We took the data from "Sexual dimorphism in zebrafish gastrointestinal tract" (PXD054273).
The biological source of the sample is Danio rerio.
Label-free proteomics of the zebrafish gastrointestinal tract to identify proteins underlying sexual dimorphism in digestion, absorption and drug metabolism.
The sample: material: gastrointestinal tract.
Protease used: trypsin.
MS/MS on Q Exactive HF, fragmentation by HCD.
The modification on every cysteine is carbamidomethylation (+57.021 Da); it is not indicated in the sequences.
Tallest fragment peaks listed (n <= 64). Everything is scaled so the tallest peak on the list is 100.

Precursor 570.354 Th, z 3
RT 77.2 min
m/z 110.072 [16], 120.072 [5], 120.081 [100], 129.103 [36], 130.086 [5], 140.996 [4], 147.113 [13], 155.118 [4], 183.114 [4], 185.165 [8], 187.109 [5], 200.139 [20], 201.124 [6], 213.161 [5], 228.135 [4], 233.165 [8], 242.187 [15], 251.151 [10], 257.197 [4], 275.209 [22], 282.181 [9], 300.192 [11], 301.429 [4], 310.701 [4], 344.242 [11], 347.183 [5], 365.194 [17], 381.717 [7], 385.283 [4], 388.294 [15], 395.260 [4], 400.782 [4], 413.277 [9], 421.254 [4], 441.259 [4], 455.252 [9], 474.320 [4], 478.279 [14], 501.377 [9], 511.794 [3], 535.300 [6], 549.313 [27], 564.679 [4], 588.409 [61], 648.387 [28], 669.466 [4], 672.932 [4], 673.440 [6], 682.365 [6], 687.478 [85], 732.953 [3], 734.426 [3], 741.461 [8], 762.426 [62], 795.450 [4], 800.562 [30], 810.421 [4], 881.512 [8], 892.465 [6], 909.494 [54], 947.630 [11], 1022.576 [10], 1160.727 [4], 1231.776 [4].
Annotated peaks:
y1 +K	147.113
y2 +K	275.209
y3 +L	388.294
y4 +L	501.377
y5 +S	588.409
y6 +V	687.478
y6++	344.242
y7 +L	800.562
y7++	400.782
y8 +F	947.630
y8++	474.320
y11 +AVN	1231.776
y12++ +L	672.932
y13++ +H	741.461
b2 +NI	228.135
b3 +H	365.194
b4 +L	478.279
b5 +A	549.313
b6 +V	648.387
b7 +N	762.426
b7++	381.717
b8 +F	909.494
b8++	455.252
b9 +L	1022.576
b9++	511.794
y1-H2O	129.103
y1-NH3	130.086
y2-H2O	257.197
y6-H2O	669.466
y13-NH3++	732.953
b3-H2O	347.183
b8-NH3	892.465
a2	200.139
parent-NH3+++	564.679
int. SL-H2O	183.114
int. LV-CO	185.165
int. VS	187.109
int. SL	201.124
int. LV	213.161
int. LK	242.187
int. IH	251.151
int. LVS-H2O	282.181
int. LVS	300.192
int. LVSL	413.277
int. HLAV	421.254
imm H	110.072
imm F	120.081
Peptide: NIHLAVNFLVSLLKK
Est. probability: 99%
Not ruled out: none found
Modifications: none; Chemical formula: C81H137N21O19; Monoisotopic mass: 1708.0400 Da; Cleavages seen: 13 of 14; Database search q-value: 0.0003; Measured neutral mass: 1708.040 Da; Order taken from the database: N1-I2